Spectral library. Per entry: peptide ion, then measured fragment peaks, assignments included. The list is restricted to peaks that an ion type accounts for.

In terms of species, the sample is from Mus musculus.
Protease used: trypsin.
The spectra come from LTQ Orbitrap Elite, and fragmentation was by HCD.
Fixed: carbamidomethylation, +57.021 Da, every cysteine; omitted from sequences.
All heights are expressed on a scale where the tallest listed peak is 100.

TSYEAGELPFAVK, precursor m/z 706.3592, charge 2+
-----
1060.561 ... 11 <y10>
931.525 ... 31 <y9>
860.491 ... 23 <y8>
561.340 ... 40 <y5>
415.235 ... 11 <int(PFAV)>
380.148 ... 9 <int(SYE)>
334.139 ... 11 <b3-H2O>
316.166 ... 27 <int(PFA)>
293.114 ... 18 <int(YE)>
265.119 ... 16 <int(YE-CO)>
251.102 ... 7 <int(SY)>
245.129 ... 9 <int(PF)>
223.107 ... 17 <int(SY-CO)>
189.087 ... 10 <b2>
171.076 ... 33 <b2-H2O>
161.092 ... 14 <a2>
147.113 ... 22 <y1>
136.075 ... 100 <immonium Y>
130.086 ... 14 <y1-NH3>
129.102 ... 19 <y1-H2O>
120.081 ... 27 <immonium F>
-----
Posterior probability: 99%

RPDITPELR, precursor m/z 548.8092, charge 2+
-----
940.508 ... 33 <y8>
922.498 ... 11 <b8>
894.502 ... 9 <a8>
843.456 ... 18 <y7>
826.433 ... 10 <y7-NH3>
809.416 ... 61 <b7>
792.388 ... 15 <b7-NH3>
781.419 ... 25 <a7>
728.430 ... 42 <y6>
615.346 ... 8 <y5>
583.320 ... 17 <b5>
566.293 ... 7 <b5-NH3>
540.297 ... 34 <p-NH3++>
539.805 ... 7 <p-H2O++>
514.298 ... 11 <y4>
497.272 ... 11 <y4-NH3>
482.272 ... 9 <b4>
369.189 ... 40 <b3>
352.162 ... 10 <b3-NH3>
288.203 ... 100 <y2>
271.178 ... 13 <y2-NH3>
254.161 ... 14 <b2>
237.134 ... 9 <b2-NH3>
227.102 ... 7 <int(PE)>
175.119 ... 47 <y1>
158.093 ... 10 <y1-NH3>
157.108 ... 17 <y1-H2O>
112.087 ... 10 <immonium R-NH3>
-----
Posterior probability: 99%